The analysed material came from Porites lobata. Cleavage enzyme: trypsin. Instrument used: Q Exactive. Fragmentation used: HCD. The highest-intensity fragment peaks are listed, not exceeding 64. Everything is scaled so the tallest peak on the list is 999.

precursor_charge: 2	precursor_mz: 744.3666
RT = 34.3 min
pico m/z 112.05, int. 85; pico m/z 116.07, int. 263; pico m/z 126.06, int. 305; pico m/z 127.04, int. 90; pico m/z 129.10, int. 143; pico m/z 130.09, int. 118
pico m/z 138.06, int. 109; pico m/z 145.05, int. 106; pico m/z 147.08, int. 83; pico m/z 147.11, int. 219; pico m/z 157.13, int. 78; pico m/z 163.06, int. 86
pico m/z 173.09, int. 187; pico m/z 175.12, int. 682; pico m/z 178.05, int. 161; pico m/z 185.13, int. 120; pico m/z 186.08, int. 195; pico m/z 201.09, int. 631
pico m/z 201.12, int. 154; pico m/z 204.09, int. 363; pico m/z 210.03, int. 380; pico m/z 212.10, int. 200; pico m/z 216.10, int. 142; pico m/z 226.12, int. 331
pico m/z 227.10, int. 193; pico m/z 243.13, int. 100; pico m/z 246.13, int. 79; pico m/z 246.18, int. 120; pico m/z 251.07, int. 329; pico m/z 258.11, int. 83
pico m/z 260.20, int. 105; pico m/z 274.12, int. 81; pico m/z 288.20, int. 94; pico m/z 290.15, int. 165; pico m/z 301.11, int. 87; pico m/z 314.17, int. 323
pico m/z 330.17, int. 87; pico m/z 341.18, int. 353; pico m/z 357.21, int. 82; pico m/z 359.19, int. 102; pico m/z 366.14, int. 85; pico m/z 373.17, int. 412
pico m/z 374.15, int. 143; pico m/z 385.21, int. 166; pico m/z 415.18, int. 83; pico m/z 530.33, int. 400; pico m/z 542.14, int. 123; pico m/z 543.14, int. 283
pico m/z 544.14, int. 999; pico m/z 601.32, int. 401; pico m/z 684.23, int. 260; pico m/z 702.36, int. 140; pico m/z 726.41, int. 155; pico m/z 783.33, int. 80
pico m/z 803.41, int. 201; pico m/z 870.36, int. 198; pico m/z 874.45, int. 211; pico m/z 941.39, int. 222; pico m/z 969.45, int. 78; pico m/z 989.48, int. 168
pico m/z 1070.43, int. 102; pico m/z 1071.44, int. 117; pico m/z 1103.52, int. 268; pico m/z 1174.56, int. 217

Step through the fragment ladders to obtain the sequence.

Converting the precursor at m/z 744.3666 (2+) to neutral mass gives 1486.719 Da.

y ladder, starting at 19.018 for water plus a proton, read from the C-terminus:
y1 147.11: +128.09 = K
y2 246.18: +99.07 = V
y ion 601.32: +355.14 = a gap that this step does not resolve
y ion 702.36: +101.04 = T
y ion 803.41: +101.05 = T
y ion 874.45: +71.04 = A
y ion 989.48: +115.03 = D
y ion 1103.52: +114.04 = N
y ion 1174.56: +71.04 = A
Last y -> MH+ (whole peptide): 313.17 = a gap that this step does not resolve

b ladder, read from the N-terminal end, beginning with a proton (1.007):
b2 201.09: +200.08 = perhaps A + E (order unknown)
b3 314.17: +113.08 = L/I
b4 385.21: +71.04 = A

Combined: (200.08 Da)LANDATT(355.14 Da)VK. These steps give only the mass of each gap. L = Leu or Ile.

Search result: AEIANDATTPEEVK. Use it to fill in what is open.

200.08 = AE (calculated 200.080)
355.14 = PEE (calculated 355.138)
Total: 1486.715 Da calculated, 1486.719 Da from the precursor.

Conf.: high
Fragment annotation: {"201.09": "b2", "601.32": "y5", "314.17": "b3", "1103.52": "y10", "147.11": "y1", "1174.56": "y11", "874.45": "y8", "803.41": "y7", "173.09": "a2", "989.48": "y9", "385.21": "b4", "129.10": "y1-H2O", "702.36": "y6", "246.18": "y2", "130.09": "y1-NH3", "301.11": "AND internal", "357.21": "y3-H2O"}